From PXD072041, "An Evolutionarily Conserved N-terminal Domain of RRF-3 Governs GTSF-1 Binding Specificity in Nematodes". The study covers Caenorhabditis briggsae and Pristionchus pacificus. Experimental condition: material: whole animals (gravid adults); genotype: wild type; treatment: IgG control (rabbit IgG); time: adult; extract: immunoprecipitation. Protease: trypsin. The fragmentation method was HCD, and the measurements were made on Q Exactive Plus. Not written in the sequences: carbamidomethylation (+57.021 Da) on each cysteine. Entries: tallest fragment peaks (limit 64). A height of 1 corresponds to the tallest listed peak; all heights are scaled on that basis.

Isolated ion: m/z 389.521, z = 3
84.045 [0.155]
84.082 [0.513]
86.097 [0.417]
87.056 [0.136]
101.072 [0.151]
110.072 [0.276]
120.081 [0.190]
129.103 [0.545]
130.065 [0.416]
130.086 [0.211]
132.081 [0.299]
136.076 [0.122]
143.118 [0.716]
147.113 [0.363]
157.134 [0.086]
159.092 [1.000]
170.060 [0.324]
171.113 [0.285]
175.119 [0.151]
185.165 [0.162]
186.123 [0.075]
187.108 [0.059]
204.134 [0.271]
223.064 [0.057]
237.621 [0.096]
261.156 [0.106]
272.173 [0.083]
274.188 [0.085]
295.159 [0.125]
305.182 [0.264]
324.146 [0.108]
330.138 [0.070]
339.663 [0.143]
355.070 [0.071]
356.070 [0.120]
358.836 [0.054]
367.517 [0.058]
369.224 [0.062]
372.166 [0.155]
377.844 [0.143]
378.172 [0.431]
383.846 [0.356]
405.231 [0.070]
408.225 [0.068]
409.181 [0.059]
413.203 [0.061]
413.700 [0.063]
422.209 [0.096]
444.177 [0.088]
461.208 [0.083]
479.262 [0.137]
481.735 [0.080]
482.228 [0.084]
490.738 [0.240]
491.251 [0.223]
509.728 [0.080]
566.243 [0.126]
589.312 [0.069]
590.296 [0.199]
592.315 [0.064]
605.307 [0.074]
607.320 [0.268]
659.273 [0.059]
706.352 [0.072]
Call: WHHTNWTGK (0.99)
Modifications: none
Bonds covered: 7 of 8
Source protein: 6-phosphogluconate dehydrogenase, decarboxylating (WBGene00093710, A0A2A6BDU8)
Protein positions: 1411-1419
Observed mass: 1165.541 Da
Order not fixed by the main ion series: N5-W6
Peak annotations: 84.082 is immonium K-NH3; 87.056 is immonium N; 110.072 is immonium H; 129.103 is y1-H2O; 130.086 is y1-NH3; 147.113 is y1; 159.092 is immonium W; 186.123 is y2-H2O; 187.108 is y2-NH3; 204.134 is y2; 237.621 is y4-NH3++; 305.182 is y3; 324.146 is b2; 330.138 is b5-NH3++; 383.846 is precursor-NH3+++; 413.203 is y7-H2O++; 413.700 is y7-NH3++; 422.209 is y7++; 461.208 is b3; 481.735 is y8-H2O++; 482.228 is y8-NH3++; 490.738 is y8++; 605.307 is y5; 659.273 is b5-NH3; 706.352 is y6